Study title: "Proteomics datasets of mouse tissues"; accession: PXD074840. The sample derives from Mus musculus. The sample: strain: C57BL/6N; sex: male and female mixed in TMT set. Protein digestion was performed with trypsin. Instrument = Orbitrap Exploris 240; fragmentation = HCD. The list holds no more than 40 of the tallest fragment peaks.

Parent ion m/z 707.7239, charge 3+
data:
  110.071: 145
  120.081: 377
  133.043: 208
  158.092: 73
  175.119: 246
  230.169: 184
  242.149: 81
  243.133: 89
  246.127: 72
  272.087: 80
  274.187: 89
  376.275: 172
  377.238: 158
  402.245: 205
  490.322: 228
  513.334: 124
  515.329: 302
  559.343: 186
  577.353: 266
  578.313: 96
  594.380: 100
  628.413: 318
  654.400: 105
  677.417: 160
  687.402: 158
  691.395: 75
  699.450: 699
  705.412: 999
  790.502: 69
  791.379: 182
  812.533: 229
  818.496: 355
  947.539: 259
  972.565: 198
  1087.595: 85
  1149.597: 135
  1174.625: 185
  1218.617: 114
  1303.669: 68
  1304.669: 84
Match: (+229.16)-FLSQIESDC(+57.02)LALLQVR (99%)
Modifications: a TMT 6/10/11-plex tag on the N-terminus and carbamidomethylation on C9; Molecular formula: C91[13C]4H158N23[15N]O28S; Monoisotopic mass: 2120.1503 Da; Share of listed intensity explained: 84%; Cleavages seen: 15 of 15; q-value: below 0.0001; Protein: Hexokinase-2 (Hk2, O08528); Neutral mass: 2120.150 Da
Assignments:
120.08 immonium F
133.04 immonium C(cam)
158.09 y_1-NH3
175.12 y_1
230.17 cleaved tag
242.15 internal QI
243.13 internal IE
274.19 y_2
377.24 b_1
402.25 y_3
490.32 b_2
515.33 y_4
559.34 b_3-H2O
577.35 b_3
628.41 y_5
677.42 a_4
687.40 b_4-H2O
699.45 y_6
705.41 b_4
790.50 a_5
812.53 y_7
818.50 b_5
947.54 b_6
972.57 y_8
1087.60 y_9
1149.60 b_8
1174.63 y_10
1303.67 y_11
1304.67 y_11 iso1